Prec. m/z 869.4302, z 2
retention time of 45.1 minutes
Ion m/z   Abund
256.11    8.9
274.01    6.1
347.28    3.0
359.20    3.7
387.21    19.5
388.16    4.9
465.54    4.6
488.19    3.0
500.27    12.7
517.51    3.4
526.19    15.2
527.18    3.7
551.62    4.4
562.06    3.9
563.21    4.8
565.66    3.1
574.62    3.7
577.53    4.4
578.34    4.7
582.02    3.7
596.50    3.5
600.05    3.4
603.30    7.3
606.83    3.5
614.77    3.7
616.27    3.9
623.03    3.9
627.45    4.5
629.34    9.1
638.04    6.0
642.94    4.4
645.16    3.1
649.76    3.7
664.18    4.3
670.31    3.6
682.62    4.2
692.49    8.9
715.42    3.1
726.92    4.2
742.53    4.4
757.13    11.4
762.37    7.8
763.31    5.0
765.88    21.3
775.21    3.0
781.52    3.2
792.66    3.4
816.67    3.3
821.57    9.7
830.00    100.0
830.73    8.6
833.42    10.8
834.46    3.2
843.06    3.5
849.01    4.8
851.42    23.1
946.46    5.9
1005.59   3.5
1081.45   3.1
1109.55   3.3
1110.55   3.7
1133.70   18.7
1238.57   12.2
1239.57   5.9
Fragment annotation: b2-H2O 256.11 | y3 347.28 | a3 359.20 | b3 387.21 | b3 isotope 388.16 | b4 500.27 | b5 629.34 | y7 762.37 | y7 isotope 763.31 | y8 833.42 | y8 isotope 834.46 | y9 946.46 | y10 1109.55 | y11 1238.57 | y11 isotope 1239.57
Sequence: (carb)-TELIEYIANDADISK
Probability: 90%
Not ruled out: nothing close
Precursor mass error: -0.6 ppm
Explained intensity: 24%
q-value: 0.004
Observed mass: 1736.846 Da
Stretches of unproven order: T1-L3, N9-D12, I13-K15

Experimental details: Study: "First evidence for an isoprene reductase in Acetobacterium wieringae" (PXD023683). Digestion protease: trypsin. Instrument and fragmentation method: Orbitrap Fusion Lumos, HCD. Fragment m/z values are accurate only to about 0.5.